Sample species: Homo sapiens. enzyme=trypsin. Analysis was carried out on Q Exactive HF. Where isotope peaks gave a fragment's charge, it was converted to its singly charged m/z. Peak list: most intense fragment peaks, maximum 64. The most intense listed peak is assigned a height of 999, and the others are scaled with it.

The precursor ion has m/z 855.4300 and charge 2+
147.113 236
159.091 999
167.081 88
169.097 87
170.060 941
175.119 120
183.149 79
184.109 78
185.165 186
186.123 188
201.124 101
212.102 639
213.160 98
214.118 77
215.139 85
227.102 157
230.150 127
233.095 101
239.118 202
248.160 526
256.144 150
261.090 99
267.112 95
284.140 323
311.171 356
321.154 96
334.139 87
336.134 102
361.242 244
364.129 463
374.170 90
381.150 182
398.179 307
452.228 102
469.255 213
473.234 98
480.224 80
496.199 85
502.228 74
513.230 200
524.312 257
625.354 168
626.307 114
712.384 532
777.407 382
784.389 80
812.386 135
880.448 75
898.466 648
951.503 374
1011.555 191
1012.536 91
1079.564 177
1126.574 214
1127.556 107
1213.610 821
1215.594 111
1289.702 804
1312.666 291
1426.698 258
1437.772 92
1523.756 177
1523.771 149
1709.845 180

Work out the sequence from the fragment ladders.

The 2+ precursor at m/z 855.4300 corresponds to a neutral mass of 1708.845 Da.

y series, C-terminal end first, starting from the mass of water plus a proton (19.018):
y1 147.113: +128.095 = K
y2 248.160: +101.047 = T
y3 361.242: +113.082 = L/I
y4 524.312: +163.070 = Y
y5 625.354: +101.042 = T
y6 712.384: +87.030 = S
y7 898.466: +186.082 = W
y8 1011.555: +113.089 = L/I
y9 1126.574: +115.019 = D
y10 1213.610: +87.036 = S
y11 1312.666: +99.056 = V
y12 1426.698: +114.032 = N
From: last y ion; to: whole peptide (MH+); difference: 283.15 = an unresolved gap

With a proton (1.007) as the starting point, the b ladder from the N-terminus reads:
b2 284.140: +283.133 = a gap (could be P + W, in either order)
b3 398.179: +114.039 = N
b 812.386: +414.207 = an unresolved gap

Partial sequence: <283.133>NVSDLWSTYLTK. L is written for L/I.

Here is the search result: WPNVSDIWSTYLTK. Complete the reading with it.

WP weighs 283.132, for the gap of 283.133.
Whole peptide: calculated 1708.846 Da, measured 1708.845.

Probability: 99%
Matched peaks:
147.11	y1
159.09	imm. W
184.11	PN-28 internal
186.12	NV-28 internal
212.10	PN internal
214.12	NV internal
215.14	LT internal
230.15	y2-18
248.16	y2
256.14	a2
284.14	b2
311.17	PNV internal
361.24	y3
381.15	b3-17
398.18	b3
480.22	b4-17
502.23	SDIW internal
513.23	PNVSD internal
524.31	y4
625.35	y5
712.38	y6
812.39	b7
880.45	y7-18
898.47	y7
1011.56	y8
1126.57	y9
1213.61	y10
1312.67	y11
1426.70	y12
1523.77	y13
1709.85	p